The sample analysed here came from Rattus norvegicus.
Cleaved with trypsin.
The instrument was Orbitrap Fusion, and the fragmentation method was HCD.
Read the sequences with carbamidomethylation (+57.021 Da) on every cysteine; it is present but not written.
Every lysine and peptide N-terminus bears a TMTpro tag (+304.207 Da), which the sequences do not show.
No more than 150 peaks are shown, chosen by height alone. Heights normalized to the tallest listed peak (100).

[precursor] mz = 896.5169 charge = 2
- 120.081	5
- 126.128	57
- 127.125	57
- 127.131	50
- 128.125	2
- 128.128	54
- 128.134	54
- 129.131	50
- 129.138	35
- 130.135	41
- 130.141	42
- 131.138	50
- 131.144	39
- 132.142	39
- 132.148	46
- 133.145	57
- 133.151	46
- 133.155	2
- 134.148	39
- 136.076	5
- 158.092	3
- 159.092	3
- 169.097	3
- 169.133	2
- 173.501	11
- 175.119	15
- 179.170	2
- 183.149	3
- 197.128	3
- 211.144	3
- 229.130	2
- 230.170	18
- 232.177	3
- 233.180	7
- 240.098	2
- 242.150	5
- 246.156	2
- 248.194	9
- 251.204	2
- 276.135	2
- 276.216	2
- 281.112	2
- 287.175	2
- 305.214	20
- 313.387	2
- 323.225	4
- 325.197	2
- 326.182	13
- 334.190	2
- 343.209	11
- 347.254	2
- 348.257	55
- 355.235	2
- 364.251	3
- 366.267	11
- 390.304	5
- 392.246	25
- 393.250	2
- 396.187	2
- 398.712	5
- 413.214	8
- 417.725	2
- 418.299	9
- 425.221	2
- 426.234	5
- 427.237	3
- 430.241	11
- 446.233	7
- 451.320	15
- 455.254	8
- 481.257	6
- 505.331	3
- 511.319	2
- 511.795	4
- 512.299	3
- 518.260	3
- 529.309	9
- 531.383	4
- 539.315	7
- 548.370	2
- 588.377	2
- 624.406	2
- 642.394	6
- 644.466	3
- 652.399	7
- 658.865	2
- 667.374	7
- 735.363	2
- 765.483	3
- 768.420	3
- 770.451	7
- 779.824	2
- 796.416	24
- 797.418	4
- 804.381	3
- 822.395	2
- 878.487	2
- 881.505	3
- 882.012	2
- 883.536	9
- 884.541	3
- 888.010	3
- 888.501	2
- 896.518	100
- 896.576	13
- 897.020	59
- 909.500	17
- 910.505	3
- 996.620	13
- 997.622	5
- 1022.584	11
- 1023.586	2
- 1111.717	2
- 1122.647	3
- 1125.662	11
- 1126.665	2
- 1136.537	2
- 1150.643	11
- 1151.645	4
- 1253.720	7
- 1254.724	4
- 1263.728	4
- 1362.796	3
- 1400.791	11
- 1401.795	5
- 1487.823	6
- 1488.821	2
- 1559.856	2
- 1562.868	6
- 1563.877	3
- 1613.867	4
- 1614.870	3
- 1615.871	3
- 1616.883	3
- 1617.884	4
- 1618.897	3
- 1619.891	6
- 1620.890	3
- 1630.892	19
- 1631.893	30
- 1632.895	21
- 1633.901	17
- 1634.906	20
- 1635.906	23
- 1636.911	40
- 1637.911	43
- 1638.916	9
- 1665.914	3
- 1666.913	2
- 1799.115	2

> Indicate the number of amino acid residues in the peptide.
13 amino acid residues.

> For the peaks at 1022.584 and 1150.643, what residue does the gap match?
Gap 128.059: glutamine (Q), residue mass 128.059.

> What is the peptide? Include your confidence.
SFQEILQIVSPAR
Confidence: 0.99

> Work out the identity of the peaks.
175.119: y1; 246.156: y2; 343.209: y3; 430.241: y4; 529.309: y5; 642.394: y6; 770.451: y7; 883.536: y8; 996.620: y9; 1125.662: y10; 1253.720: y11; 1400.791: y12; 392.246: b1; 539.315: b2; 667.374: b3; 796.416: b4; 909.500: b5; 1022.584: b6; 1150.643: b7; 1263.728: b8; 1362.796: b9; 158.092: y1-NH3; 229.130: y2-NH3; 325.197: y3-H2O; 326.182: y3-NH3; 413.214: y4-NH3; 364.251: a1; 511.319: a2; 768.420: a4; 881.505: a5; 1122.647: a7; 888.010: parent-NH3^2+; 896.518: parent^2+; 355.235: int ILQ; 518.260: int FQEI; 120.081: immonium F; 305.214: whole tag; 126.128: reporter; 127.125: reporter; 127.131: reporter; 128.125: reporter; 128.128: reporter; 128.134: reporter; 129.131: reporter; 129.138: reporter; 130.135: reporter; 130.141: reporter; 131.138: reporter; 131.144: reporter; 132.142: reporter; 132.148: reporter; 133.145: reporter; 133.151: reporter; 133.155: reporter; 134.148: reporter; 393.250: b1 isotope; 797.418: b4 isotope; 884.541: y8 isotope; 897.020: parent^2+ isotope; 910.505: b5 isotope; 997.622: y9 isotope; 1023.586: b6 isotope; 1126.665: y10 isotope; 1151.645: b7 isotope; 1254.724: y11 isotope; 1401.795: y12 isotope